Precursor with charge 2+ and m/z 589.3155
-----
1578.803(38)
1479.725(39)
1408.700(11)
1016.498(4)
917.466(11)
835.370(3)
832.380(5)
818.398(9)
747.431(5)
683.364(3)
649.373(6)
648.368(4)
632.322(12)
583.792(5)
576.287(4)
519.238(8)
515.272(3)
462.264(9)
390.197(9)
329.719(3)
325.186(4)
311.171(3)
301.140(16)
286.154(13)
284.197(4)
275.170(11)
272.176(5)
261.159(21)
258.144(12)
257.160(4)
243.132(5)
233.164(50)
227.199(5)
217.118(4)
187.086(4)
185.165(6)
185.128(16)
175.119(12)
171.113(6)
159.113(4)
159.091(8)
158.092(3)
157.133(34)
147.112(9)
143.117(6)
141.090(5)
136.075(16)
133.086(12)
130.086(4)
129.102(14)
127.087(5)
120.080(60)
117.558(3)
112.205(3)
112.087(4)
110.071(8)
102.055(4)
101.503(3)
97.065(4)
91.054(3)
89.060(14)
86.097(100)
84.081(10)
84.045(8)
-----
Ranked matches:
1. FIVWLEDQK (almost certain)
Calculated monoisotopic mass: 1176.6179 Da
Precursor mass error: -1.2 ppm
Matched intensity: 52%
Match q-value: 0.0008
Neutral mass: 1176.616 Da
Assigned peaks: 84.045 -> E-18 immonium | 84.081 -> K-17 immonium | 86.097 -> L/I immonium | 102.055 -> E immonium | 120.080 -> F immonium | 129.102 -> y1-18 | 130.086 -> y1-17 | 147.112 -> y1 | 159.091 -> W immonium | 233.164 -> a2 | 243.132 -> int LE | 257.160 -> y2-18 | 258.144 -> y2-17 | 261.159 -> b2 | 275.170 -> y2 | 286.154 -> int VW | 390.197 -> y3 | 519.238 -> y4 | 632.322 -> y5 | 818.398 -> y6 | 917.466 -> y7

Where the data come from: Source species: Rattus norvegicus. The sample: material: bone marrow mesenchymal stem cells (lysate); pull-down: anti-IPO7 antibody; extract: immunoprecipitate. Proteins were proteolysed with trypsin. Tandem mass spectra were obtained on Q Exactive. The software merged each recognised isotope cluster into one peak at charge 1.